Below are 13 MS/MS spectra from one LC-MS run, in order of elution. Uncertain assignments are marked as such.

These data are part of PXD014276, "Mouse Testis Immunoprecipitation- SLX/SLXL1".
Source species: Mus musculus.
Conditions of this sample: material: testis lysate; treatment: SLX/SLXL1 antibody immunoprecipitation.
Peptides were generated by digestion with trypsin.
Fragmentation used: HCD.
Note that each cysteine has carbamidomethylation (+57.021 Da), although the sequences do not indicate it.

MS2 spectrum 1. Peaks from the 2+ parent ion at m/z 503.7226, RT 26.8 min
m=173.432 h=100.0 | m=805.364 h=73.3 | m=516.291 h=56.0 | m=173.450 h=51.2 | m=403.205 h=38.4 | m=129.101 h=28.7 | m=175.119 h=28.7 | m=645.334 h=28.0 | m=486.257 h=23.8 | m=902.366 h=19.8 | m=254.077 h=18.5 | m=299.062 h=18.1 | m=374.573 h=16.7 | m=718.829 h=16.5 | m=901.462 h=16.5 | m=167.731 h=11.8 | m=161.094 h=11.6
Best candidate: SNCEINNR (0.99)
What each peak is:
m=173.432 h=100.0 [none] | m=805.364 h=73.3 [y6+] | m=516.291 h=56.0 [y4+] | m=173.450 h=51.2 [none] | m=403.205 h=38.4 [y3+] | m=129.101 h=28.7 [none] | m=175.119 h=28.7 [y1+] | m=645.334 h=28.0 [y5+] | m=486.257 h=23.8 [none] | m=902.366 h=19.8 [none] | m=254.077 h=18.5 [none] | m=299.062 h=18.1 [none] | m=374.573 h=16.7 [none] | m=718.829 h=16.5 [none] | m=901.462 h=16.5 [none] | m=167.731 h=11.8 [none] | m=161.094 h=11.6 [none]

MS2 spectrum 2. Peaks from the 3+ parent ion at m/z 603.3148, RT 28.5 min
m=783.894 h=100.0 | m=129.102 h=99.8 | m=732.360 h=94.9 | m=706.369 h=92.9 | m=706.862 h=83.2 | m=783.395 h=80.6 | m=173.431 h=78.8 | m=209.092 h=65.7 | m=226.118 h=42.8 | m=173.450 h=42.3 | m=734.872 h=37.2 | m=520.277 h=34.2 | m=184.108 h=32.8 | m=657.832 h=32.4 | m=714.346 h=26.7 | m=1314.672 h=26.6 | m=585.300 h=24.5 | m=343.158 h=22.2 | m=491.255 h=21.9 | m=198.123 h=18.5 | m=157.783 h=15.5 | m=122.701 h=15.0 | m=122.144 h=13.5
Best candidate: NKPGPPAANTKPN(deam)SAGSAK (0.85) / other (0.15)
What each peak is:
m=783.894 h=100.0 [y17++ iso1] | m=129.102 h=99.8 [y1-H2O+] | m=732.360 h=94.9 [y8+] | m=706.369 h=92.9 [y15++] | m=706.862 h=83.2 [none] | m=783.395 h=80.6 [y17++] | m=173.431 h=78.8 [none] | m=209.092 h=65.7 [none] | m=226.118 h=42.8 [b2-NH3+] | m=173.450 h=42.3 [none] | m=734.872 h=37.2 [y16++] | m=520.277 h=34.2 [y6+] | m=184.108 h=32.8 [none] | m=657.832 h=32.4 [y14++] | m=714.346 h=26.7 [y8-H2O+] | m=1314.672 h=26.6 [y14+] | m=585.300 h=24.5 [none] | m=343.158 h=22.2 [none] | m=491.255 h=21.9 [none] | m=198.123 h=18.5 [none] | m=157.783 h=15.5 [none] | m=122.701 h=15.0 [none] | m=122.144 h=13.5 [none]

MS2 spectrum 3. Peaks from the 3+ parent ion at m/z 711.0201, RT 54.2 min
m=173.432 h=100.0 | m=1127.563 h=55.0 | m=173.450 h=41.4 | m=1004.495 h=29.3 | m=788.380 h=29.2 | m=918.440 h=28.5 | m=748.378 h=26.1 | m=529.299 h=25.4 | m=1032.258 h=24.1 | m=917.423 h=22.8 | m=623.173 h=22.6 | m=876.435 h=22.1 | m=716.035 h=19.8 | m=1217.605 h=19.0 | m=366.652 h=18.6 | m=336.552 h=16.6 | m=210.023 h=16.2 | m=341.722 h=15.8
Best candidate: GPRPPN(deam)QQQPIEGSDGVEPK (0.65) / GPRPPNQ(deam)QQPIEGSDGVEPK (0.15) / other (0.20)
What each peak is (first sequence):
m=173.432 h=100.0 [none] | m=1127.563 h=55.0 [y11+] | m=173.450 h=41.4 [none] | m=1004.495 h=29.3 [b9+] | m=788.380 h=29.2 [y8+] | m=918.440 h=28.5 [none] | m=748.378 h=26.1 [b7+] | m=529.299 h=25.4 [y5+] | m=1032.258 h=24.1 [none] | m=917.423 h=22.8 [y9+] | m=623.173 h=22.6 [none] | m=876.435 h=22.1 [b8+] | m=716.035 h=19.8 [none] | m=1217.605 h=19.0 [none] | m=366.652 h=18.6 [none] | m=336.552 h=16.6 [none] | m=210.023 h=16.2 [none] | m=341.722 h=15.8 [none]

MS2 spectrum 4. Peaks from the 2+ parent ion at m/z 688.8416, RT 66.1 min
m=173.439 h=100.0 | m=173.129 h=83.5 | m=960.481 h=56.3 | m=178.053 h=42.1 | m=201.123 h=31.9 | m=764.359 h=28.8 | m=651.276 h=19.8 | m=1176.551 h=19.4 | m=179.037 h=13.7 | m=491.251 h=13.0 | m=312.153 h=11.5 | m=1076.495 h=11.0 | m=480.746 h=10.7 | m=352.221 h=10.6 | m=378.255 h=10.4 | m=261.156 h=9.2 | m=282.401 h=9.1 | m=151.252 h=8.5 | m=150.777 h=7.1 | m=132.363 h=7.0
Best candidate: TVTDPVLCTENK (0.99)
What each peak is:
m=173.439 h=100.0 [none] | m=173.129 h=83.5 [a2+] | m=960.481 h=56.3 [y8+] | m=178.053 h=42.1 [none] | m=201.123 h=31.9 [b2+] | m=764.359 h=28.8 [y6+] | m=651.276 h=19.8 [y5+] | m=1176.551 h=19.4 [y10+] | m=179.037 h=13.7 [none] | m=491.251 h=13.0 [y4+] | m=312.153 h=11.5 [DPV internal] | m=1076.495 h=11.0 [none] | m=480.746 h=10.7 [y8++] | m=352.221 h=10.6 [none] | m=378.255 h=10.4 [none] | m=261.156 h=9.2 [y2+] | m=282.401 h=9.1 [none] | m=151.252 h=8.5 [none] | m=150.777 h=7.1 [none] | m=132.363 h=7.0 [none]

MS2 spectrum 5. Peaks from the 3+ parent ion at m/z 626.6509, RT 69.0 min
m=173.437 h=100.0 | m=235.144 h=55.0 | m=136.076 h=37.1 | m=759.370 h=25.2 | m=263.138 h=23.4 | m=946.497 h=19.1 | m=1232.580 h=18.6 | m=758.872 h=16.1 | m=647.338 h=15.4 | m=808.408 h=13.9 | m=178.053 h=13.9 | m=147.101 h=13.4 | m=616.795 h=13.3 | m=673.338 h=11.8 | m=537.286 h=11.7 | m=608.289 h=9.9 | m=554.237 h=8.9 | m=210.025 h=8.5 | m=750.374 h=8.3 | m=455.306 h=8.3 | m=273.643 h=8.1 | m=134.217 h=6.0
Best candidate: VYVGNLGNN(deam)GNKTELER (0.75) / VYVGNLGN(deam)NGNKTELER (0.10)
What each peak is (first sequence):
m=173.437 h=100.0 [none] | m=235.144 h=55.0 [a2+] | m=136.076 h=37.1 [Imm-Y] | m=759.370 h=25.2 [y14++ iso1] | m=263.138 h=23.4 [b2+] | m=946.497 h=19.1 [y8+] | m=1232.580 h=18.6 [y11+] | m=758.872 h=16.1 [y14++] | m=647.338 h=15.4 [y5+] | m=808.408 h=13.9 [y15++] | m=178.053 h=13.9 [none] | m=147.101 h=13.4 [none] | m=616.795 h=13.3 [y11++] | m=673.338 h=11.8 [y12++] | m=537.286 h=11.7 [none] | m=608.289 h=9.9 [y11-NH3++] | m=554.237 h=8.9 [none] | m=210.025 h=8.5 [none] | m=750.374 h=8.3 [none] | m=455.306 h=8.3 [none] | m=273.643 h=8.1 [y4++] | m=134.217 h=6.0 [none]

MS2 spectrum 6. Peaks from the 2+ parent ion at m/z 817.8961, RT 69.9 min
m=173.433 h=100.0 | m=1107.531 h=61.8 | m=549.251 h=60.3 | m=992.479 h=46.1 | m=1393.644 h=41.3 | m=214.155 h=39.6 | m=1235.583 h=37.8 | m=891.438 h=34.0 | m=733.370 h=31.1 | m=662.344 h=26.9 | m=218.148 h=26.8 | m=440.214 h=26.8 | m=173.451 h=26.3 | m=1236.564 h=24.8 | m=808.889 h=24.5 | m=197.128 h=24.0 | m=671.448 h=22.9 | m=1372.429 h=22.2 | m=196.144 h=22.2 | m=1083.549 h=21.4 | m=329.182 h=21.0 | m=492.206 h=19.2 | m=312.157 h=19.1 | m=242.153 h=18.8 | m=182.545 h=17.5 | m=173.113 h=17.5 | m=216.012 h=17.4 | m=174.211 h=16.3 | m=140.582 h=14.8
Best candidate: QLSAGAN(deam)TSAALTEDGK (0.99)
What each peak is:
m=173.433 h=100.0 [none] | m=1107.531 h=61.8 [y11+] | m=549.251 h=60.3 [y5+] | m=992.479 h=46.1 [y10+] | m=1393.644 h=41.3 [y15+] | m=214.155 h=39.6 [a2+] | m=1235.583 h=37.8 [y13+] | m=891.438 h=34.0 [y9+] | m=733.370 h=31.1 [y7+] | m=662.344 h=26.9 [y6+] | m=218.148 h=26.8 [none] | m=440.214 h=26.8 [b5-NH3+] | m=173.451 h=26.3 [none] | m=1236.564 h=24.8 [none] | m=808.889 h=24.5 [parent-H2O++] | m=197.128 h=24.0 [none] | m=671.448 h=22.9 [none] | m=1372.429 h=22.2 [none] | m=196.144 h=22.2 [none] | m=1083.549 h=21.4 [none] | m=329.182 h=21.0 [b3+] | m=492.206 h=19.2 [none] | m=312.157 h=19.1 [b3-NH3+] | m=242.153 h=18.8 [b2+] | m=182.545 h=17.5 [none] | m=173.113 h=17.5 [none] | m=216.012 h=17.4 [none] | m=174.211 h=16.3 [none] | m=140.582 h=14.8 [none]

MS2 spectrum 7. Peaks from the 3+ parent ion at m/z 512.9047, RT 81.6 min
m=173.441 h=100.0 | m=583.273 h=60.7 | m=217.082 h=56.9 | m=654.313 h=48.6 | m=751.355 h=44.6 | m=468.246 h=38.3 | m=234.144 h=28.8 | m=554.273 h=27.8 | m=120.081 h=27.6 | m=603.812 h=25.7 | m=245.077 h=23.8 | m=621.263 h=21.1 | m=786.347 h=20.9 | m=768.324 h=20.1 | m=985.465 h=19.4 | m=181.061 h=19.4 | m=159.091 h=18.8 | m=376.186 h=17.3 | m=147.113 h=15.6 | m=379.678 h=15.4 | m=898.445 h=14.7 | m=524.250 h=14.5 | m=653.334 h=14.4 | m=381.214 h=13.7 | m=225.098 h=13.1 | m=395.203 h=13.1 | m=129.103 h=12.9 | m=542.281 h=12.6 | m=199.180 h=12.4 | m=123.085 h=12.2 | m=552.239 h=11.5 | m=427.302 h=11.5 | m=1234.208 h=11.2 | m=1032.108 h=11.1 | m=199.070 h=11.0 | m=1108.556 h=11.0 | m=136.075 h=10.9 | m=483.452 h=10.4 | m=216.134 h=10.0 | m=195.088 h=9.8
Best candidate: DELGHSFPAN(deam)SFSK (0.99)
What each peak is:
m=173.441 h=100.0 [none] | m=583.273 h=60.7 [y5+] | m=217.082 h=56.9 [a2+] | m=654.313 h=48.6 [y6+] | m=751.355 h=44.6 [none] | m=468.246 h=38.3 [y4+] | m=234.144 h=28.8 [y2+] | m=554.273 h=27.8 [none] | m=120.081 h=27.6 [Imm-F] | m=603.812 h=25.7 [none] | m=245.077 h=23.8 [b2+] | m=621.263 h=21.1 [b6-H2O+] | m=786.347 h=20.9 [b7+] | m=768.324 h=20.1 [none] | m=985.465 h=19.4 [y9+] | m=181.061 h=19.4 [none] | m=159.091 h=18.8 [none] | m=376.186 h=17.3 [y7++] | m=147.113 h=15.6 [y1+] | m=379.678 h=15.4 [none] | m=898.445 h=14.7 [none] | m=524.250 h=14.5 [a5+] | m=653.334 h=14.4 [none] | m=381.214 h=13.7 [y3+] | m=225.098 h=13.1 [HS internal] | m=395.203 h=13.1 [LGHS internal] | m=129.103 h=12.9 [y1-H2O+] | m=542.281 h=12.6 [none] | m=199.180 h=12.4 [none] | m=123.085 h=12.2 [none] | m=552.239 h=11.5 [b5+] | m=427.302 h=11.5 [none] | m=1234.208 h=11.2 [none] | m=1032.108 h=11.1 [none] | m=199.070 h=11.0 [none] | m=1108.556 h=11.0 [none] | m=136.075 h=10.9 [none] | m=483.452 h=10.4 [none] | m=216.134 h=10.0 [y2-H2O+] | m=195.088 h=9.8 [GH internal]

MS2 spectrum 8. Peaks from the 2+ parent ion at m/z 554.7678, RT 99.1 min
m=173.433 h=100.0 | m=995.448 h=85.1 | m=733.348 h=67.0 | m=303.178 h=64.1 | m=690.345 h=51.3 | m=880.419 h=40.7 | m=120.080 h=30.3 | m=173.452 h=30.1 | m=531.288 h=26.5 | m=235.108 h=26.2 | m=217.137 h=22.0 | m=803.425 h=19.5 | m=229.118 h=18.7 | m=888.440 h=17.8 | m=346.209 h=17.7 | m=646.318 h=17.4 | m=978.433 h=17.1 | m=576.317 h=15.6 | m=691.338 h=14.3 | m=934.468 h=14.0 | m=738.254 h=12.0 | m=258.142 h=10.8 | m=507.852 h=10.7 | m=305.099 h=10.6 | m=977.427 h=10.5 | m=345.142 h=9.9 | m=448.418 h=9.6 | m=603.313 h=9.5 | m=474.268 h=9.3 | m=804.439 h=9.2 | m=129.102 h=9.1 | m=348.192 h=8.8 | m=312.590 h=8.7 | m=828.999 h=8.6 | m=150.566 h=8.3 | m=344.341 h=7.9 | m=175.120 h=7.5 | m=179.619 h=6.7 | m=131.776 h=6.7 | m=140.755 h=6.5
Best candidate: IN(deam)FSDLDQR (0.99)
What each peak is:
m=173.433 h=100.0 [none] | m=995.448 h=85.1 [y8+] | m=733.348 h=67.0 [y6+] | m=303.178 h=64.1 [y2+] | m=690.345 h=51.3 [none] | m=880.419 h=40.7 [y7+] | m=120.080 h=30.3 [Imm-F] | m=173.452 h=30.1 [none] | m=531.288 h=26.5 [y4+] | m=235.108 h=26.2 [FS internal] | m=217.137 h=22.0 [none] | m=803.425 h=19.5 [none] | m=229.118 h=18.7 [b2+] | m=888.440 h=17.8 [none] | m=346.209 h=17.7 [none] | m=646.318 h=17.4 [y5+] | m=978.433 h=17.1 [y8-NH3+] | m=576.317 h=15.6 [none] | m=691.338 h=14.3 [b6+] | m=934.468 h=14.0 [none] | m=738.254 h=12.0 [none] | m=258.142 h=10.8 [none] | m=507.852 h=10.7 [none] | m=305.099 h=10.6 [none] | m=977.427 h=10.5 [y8-H2O+] | m=345.142 h=9.9 [none] | m=448.418 h=9.6 [none] | m=603.313 h=9.5 [none] | m=474.268 h=9.3 [none] | m=804.439 h=9.2 [none] | m=129.102 h=9.1 [none] | m=348.192 h=8.8 [a3+] | m=312.590 h=8.7 [none] | m=828.999 h=8.6 [none] | m=150.566 h=8.3 [none] | m=344.341 h=7.9 [none] | m=175.120 h=7.5 [y1+] | m=179.619 h=6.7 [none] | m=131.776 h=6.7 [none] | m=140.755 h=6.5 [none]

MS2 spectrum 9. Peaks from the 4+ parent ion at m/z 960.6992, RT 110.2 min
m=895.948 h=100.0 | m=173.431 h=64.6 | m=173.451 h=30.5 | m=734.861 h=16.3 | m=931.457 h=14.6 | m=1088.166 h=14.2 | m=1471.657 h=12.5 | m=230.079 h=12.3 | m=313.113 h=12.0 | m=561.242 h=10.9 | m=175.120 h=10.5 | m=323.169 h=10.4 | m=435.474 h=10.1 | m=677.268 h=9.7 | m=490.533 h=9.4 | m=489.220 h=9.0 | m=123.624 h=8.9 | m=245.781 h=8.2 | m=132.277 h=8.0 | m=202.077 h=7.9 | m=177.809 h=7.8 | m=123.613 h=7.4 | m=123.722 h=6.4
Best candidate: DNTFTPFLNEHDFQEAAAPPQPLSEQSSADNHKR at M+1 (0.60) / other (0.40)
What each peak is:
m=895.948 h=100.0 [y16++] | m=173.431 h=64.6 [none] | m=173.451 h=30.5 [none] | m=734.861 h=16.3 [y13++] | m=931.457 h=14.6 [y17++] | m=1088.166 h=14.2 [none] | m=1471.657 h=12.5 [none] | m=230.079 h=12.3 [b2+] | m=313.113 h=12.0 [b3-H2O+] | m=561.242 h=10.9 [none] | m=175.120 h=10.5 [y1+] | m=323.169 h=10.4 [none] | m=435.474 h=10.1 [none] | m=677.268 h=9.7 [none] | m=490.533 h=9.4 [none] | m=489.220 h=9.0 [none] | m=123.624 h=8.9 [none] | m=245.781 h=8.2 [none] | m=132.277 h=8.0 [none] | m=202.077 h=7.9 [none] | m=177.809 h=7.8 [none] | m=123.613 h=7.4 [none] | m=123.722 h=6.4 [none]

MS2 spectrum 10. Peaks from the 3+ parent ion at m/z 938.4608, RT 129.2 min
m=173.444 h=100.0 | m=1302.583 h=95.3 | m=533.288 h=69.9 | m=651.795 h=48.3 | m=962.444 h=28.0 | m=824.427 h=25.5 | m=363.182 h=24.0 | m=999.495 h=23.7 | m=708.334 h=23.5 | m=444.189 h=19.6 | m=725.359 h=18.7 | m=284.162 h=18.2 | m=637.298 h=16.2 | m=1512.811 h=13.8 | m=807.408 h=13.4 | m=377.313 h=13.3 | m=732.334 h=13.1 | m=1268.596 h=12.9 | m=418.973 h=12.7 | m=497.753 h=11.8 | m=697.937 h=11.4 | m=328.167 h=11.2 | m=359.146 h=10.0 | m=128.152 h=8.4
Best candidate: QQPTQAAVCTISILPQDGEQN(deam)GLMGR (0.90)
What each peak is:
m=173.444 h=100.0 [none] | m=1302.583 h=95.3 [y12+] | m=533.288 h=69.9 [y5+] | m=651.795 h=48.3 [y12++] | m=962.444 h=28.0 [y9+] | m=824.427 h=25.5 [b8+] | m=363.182 h=24.0 [y3+] | m=999.495 h=23.7 [none] | m=708.334 h=23.5 [y13++] | m=444.189 h=19.6 [none] | m=725.359 h=18.7 [b7+] | m=284.162 h=18.2 [none] | m=637.298 h=16.2 [b6-NH3+] | m=1512.811 h=13.8 [none] | m=807.408 h=13.4 [b8-NH3+] | m=377.313 h=13.3 [none] | m=732.334 h=13.1 [none] | m=1268.596 h=12.9 [b12-NH3+] | m=418.973 h=12.7 [none] | m=497.753 h=11.8 [none] | m=697.937 h=11.4 [none] | m=328.167 h=11.2 [none] | m=359.146 h=10.0 [none] | m=128.152 h=8.4 [none]

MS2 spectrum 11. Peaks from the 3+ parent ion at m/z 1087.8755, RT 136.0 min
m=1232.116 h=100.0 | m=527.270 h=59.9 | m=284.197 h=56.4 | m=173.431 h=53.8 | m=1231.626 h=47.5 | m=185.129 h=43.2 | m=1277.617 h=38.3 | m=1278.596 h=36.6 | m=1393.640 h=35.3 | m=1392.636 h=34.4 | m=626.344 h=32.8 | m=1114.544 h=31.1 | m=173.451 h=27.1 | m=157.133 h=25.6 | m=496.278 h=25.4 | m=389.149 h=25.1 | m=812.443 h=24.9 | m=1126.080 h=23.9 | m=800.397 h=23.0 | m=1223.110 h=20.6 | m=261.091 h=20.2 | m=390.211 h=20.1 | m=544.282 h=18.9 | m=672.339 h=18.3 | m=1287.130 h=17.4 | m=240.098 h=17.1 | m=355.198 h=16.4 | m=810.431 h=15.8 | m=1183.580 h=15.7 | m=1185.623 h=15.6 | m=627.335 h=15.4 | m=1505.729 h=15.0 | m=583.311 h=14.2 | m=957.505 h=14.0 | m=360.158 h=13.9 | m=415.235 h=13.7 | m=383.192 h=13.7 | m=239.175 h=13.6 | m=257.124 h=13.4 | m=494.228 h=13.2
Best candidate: ALVMEQQPN(deam)GLLSVQFIDYGNMSVVHTNR (0.85) / ALVMEQQPNGLLSVQ(deam)FIDYGNMSVVHTNR (0.10)
What each peak is (first sequence):
m=1232.116 h=100.0 [none] | m=527.270 h=59.9 [y4+] | m=284.197 h=56.4 [b3+] | m=173.431 h=53.8 [none] | m=1231.626 h=47.5 [y22++] | m=185.129 h=43.2 [b2+] | m=1277.617 h=38.3 [y11+] | m=1278.596 h=36.6 [none] | m=1393.640 h=35.3 [y12+ iso1] | m=1392.636 h=34.4 [y12+] | m=626.344 h=32.8 [y5+] | m=1114.544 h=31.1 [y10+] | m=173.451 h=27.1 [none] | m=157.133 h=25.6 [a2+] | m=496.278 h=25.4 [PN(deam)GLL internal] | m=389.149 h=25.1 [MEQ internal] | m=812.443 h=24.9 [y7+] | m=1126.080 h=23.9 [none] | m=800.397 h=23.0 [b7+] | m=1223.110 h=20.6 [y22-NH3++] | m=261.091 h=20.2 [ME internal] | m=390.211 h=20.1 [y3+] | m=544.282 h=18.9 [b5+] | m=672.339 h=18.3 [b6+] | m=1287.130 h=17.4 [y23-NH3++] | m=240.098 h=17.1 [none] | m=355.198 h=16.4 [none] | m=810.431 h=15.8 [none] | m=1183.580 h=15.7 [none] | m=1185.623 h=15.6 [none] | m=627.335 h=15.4 [none] | m=1505.729 h=15.0 [y13+] | m=583.311 h=14.2 [PN(deam)GLLS internal] | m=957.505 h=14.0 [none] | m=360.158 h=13.9 [VME internal] | m=415.235 h=13.7 [b4+] | m=383.192 h=13.7 [PN(deam)GL internal] | m=239.175 h=13.6 [none] | m=257.124 h=13.4 [QQ internal] | m=494.228 h=13.2 [none]

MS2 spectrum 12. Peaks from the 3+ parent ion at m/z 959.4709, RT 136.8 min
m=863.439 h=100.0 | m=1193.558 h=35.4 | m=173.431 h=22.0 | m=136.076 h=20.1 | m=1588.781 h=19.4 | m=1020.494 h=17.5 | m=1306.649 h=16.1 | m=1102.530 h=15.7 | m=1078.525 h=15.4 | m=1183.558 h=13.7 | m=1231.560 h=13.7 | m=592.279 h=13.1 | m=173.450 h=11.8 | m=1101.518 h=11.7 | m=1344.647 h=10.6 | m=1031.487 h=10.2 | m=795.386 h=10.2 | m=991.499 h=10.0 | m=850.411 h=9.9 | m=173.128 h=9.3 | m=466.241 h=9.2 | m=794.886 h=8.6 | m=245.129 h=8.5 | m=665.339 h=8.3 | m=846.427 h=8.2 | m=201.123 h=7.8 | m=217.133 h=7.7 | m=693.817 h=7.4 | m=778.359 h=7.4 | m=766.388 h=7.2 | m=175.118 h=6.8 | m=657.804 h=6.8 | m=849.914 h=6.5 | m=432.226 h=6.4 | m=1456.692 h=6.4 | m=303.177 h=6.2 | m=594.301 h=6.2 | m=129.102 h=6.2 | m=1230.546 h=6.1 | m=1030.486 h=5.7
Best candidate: EIKDEYELYMAALLDSQPTAQYQR at M+1 (0.99)
What each peak is:
m=863.439 h=100.0 [y7+] | m=1193.558 h=35.4 [y10+] | m=173.431 h=22.0 [none] | m=136.076 h=20.1 [Imm-Y] | m=1588.781 h=19.4 [none] | m=1020.494 h=17.5 [b8+] | m=1306.649 h=16.1 [y11+] | m=1102.530 h=15.7 [none] | m=1078.525 h=15.4 [y9+] | m=1183.558 h=13.7 [b9+] | m=1231.560 h=13.7 [none] | m=592.279 h=13.1 [b9++] | m=173.450 h=11.8 [none] | m=1101.518 h=11.7 [none] | m=1344.647 h=10.6 [none] | m=1031.487 h=10.2 [none] | m=795.386 h=10.2 [none] | m=991.499 h=10.0 [y8+] | m=850.411 h=9.9 [none] | m=173.128 h=9.3 [none] | m=466.241 h=9.2 [y3+] | m=794.886 h=8.6 [none] | m=245.129 h=8.5 [none] | m=665.339 h=8.3 [y5+] | m=846.427 h=8.2 [y7-NH3+] | m=201.123 h=7.8 [none] | m=217.133 h=7.7 [none] | m=693.817 h=7.4 [none] | m=778.359 h=7.4 [b6+] | m=766.388 h=7.2 [y6+] | m=175.118 h=6.8 [y1+] | m=657.804 h=6.8 [b10++] | m=849.914 h=6.5 [none] | m=432.226 h=6.4 [y7++] | m=1456.692 h=6.4 [b12+] | m=303.177 h=6.2 [y2+] | m=594.301 h=6.2 [y4+] | m=129.102 h=6.2 [none] | m=1230.546 h=6.1 [none] | m=1030.486 h=5.7 [none]

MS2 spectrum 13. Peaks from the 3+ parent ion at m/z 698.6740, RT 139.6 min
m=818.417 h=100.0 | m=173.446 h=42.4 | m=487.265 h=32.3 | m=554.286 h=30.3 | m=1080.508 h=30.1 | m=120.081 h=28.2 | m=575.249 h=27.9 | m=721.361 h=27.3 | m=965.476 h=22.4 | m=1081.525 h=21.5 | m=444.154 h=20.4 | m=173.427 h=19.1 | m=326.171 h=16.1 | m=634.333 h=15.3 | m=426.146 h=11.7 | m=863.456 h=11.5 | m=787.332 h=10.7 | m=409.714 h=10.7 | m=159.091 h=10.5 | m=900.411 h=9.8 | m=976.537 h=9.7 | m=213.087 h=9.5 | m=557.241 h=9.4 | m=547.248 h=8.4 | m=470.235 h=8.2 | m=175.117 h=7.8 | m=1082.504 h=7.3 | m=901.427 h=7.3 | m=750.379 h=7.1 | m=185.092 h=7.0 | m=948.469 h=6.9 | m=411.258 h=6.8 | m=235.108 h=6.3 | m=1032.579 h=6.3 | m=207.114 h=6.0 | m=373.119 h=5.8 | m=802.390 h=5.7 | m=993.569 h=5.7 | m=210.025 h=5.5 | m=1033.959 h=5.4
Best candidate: ECTALPDLIDFPSFPSQR at M+1 (0.99)
What each peak is:
m=818.417 h=100.0 [y7+] | m=173.446 h=42.4 [none] | m=487.265 h=32.3 [y4+] | m=554.286 h=30.3 [PDLID internal] | m=1080.508 h=30.1 [y9+] | m=120.081 h=28.2 [Imm-F] | m=575.249 h=27.9 [b5+] | m=721.361 h=27.3 [y6+] | m=965.476 h=22.4 [y8+] | m=1081.525 h=21.5 [none] | m=444.154 h=20.4 [b4-H2O+] | m=173.427 h=19.1 [none] | m=326.171 h=16.1 [LPD internal] | m=634.333 h=15.3 [y5+] | m=426.146 h=11.7 [none] | m=863.456 h=11.5 [none] | m=787.332 h=10.7 [b7+] | m=409.714 h=10.7 [y7++] | m=159.091 h=10.5 [none] | m=900.411 h=9.8 [b8+] | m=976.537 h=9.7 [none] | m=213.087 h=9.5 [PD internal] | m=557.241 h=9.4 [b5-H2O+] | m=547.248 h=8.4 [none] | m=470.235 h=8.2 [y4-NH3+] | m=175.117 h=7.8 [y1+] | m=1082.504 h=7.3 [none] | m=901.427 h=7.3 [none] | m=750.379 h=7.1 [none] | m=185.092 h=7.0 [PS internal] | m=948.469 h=6.9 [y8-NH3+] | m=411.258 h=6.8 [none] | m=235.108 h=6.3 [SF internal] | m=1032.579 h=6.3 [none] | m=207.114 h=6.0 [SF-CO internal] | m=373.119 h=5.8 [b3-H2O+] | m=802.390 h=5.7 [none] | m=993.569 h=5.7 [none] | m=210.025 h=5.5 [none] | m=1033.959 h=5.4 [none]